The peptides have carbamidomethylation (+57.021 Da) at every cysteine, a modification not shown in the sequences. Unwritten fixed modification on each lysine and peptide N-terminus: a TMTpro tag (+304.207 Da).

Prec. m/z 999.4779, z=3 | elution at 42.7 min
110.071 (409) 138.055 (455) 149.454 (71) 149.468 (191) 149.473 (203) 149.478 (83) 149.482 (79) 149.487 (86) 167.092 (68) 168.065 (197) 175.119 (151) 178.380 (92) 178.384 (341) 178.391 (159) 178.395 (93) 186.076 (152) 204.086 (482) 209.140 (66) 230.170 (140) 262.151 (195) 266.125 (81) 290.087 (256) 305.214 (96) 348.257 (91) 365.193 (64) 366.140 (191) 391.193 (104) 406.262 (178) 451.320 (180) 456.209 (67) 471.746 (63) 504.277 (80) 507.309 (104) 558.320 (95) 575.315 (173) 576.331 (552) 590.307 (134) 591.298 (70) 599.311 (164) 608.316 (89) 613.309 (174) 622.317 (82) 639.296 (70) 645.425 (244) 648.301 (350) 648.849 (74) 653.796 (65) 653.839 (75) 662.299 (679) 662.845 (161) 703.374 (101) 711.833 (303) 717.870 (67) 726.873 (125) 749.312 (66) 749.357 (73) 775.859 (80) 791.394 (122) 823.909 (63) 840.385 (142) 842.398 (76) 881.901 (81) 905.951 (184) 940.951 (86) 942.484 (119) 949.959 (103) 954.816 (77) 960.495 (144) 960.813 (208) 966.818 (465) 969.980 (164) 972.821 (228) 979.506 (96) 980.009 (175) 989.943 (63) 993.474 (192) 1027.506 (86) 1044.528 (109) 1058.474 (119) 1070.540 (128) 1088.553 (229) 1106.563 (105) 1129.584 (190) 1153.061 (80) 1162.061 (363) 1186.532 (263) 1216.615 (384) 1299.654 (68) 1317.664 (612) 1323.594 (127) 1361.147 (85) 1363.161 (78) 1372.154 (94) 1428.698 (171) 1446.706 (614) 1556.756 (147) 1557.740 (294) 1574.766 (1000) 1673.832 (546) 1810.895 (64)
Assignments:
ion	m/z
y1 +R	175.119
y2 +S	262.151
y3 +E	391.193
y4 +L	504.277
y5 +A	575.315
y6 +Q	703.374
y10	1129.584
y11 +S	1216.615
y12 +T	1317.664
y13 +E	1446.706
y14 +Q	1574.766
y15 +V	1673.832
y16 +H	1810.895
y16++	905.951
y18++ +AG	969.980
y22++	1162.061
b1 +T	406.262
b2 +T	507.309
b5 +S[Phospho]PA	842.398
b7 +TD	1058.474
b9 +AG	1186.532
b10 +H	1323.594
b10++	662.299
b11++ +V	711.833
b12++ +Q	775.859
b13++ +E	840.385
y12-H2O	1299.654
y13-H2O	1428.698
y14-H2O	1556.756
y14-NH3	1557.740
y22-H2O++	1153.061
b3-H3PO4	576.331
b7-H3PO4	960.495
b9-H3PO4	1088.553
b10-H3PO4++	613.309
b11-H3PO4++	662.845
b12-H3PO4++	726.873
b13-H3PO4++	791.394
b14-H2O++	881.901
b16-H3PO4++	949.959
b16-H2O++	989.943
parent-H3PO4+++	966.818
parent-H2O+++	993.474
internal AGH	266.125
internal HVQ	365.193
internal PATDA	456.209
imm(H)	110.071
intact tag	305.214
Proposed sequence: TTS[Phospho]PATDAGHVQETSEPSLQALESR
Confidence in the match: 98%
Lower-ranked matches: none in contention
PTMs: phosphorylation on S3
Formula: C115[13C]7H200N33[15N]2O50P
Calculated monoisotopic mass: 2995.4096 Da
Precursor error: +0.7 ppm
Explained intensity: 60%
Source protein: Aminoacyl tRNA synthase complex-interacting multifunctional protein 2 (Aimp2, Q8R010)
Position in protein: 34-58
Precursor neutral mass: 2995.412 Da

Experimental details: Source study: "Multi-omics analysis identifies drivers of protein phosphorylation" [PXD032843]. Sample species: Mus musculus. Conditions of this sample: strain: Collaborative Cross strains (mixed in multiplex); material: kidney; treatment: fasted 6 hours; extract: Fe-NTA phosphopeptide enrichment; multiplexed samples: male and female mice of 58 Collaborative Cross strains plus pooled reference. Protease: trypsin. Fragmentation: HCD.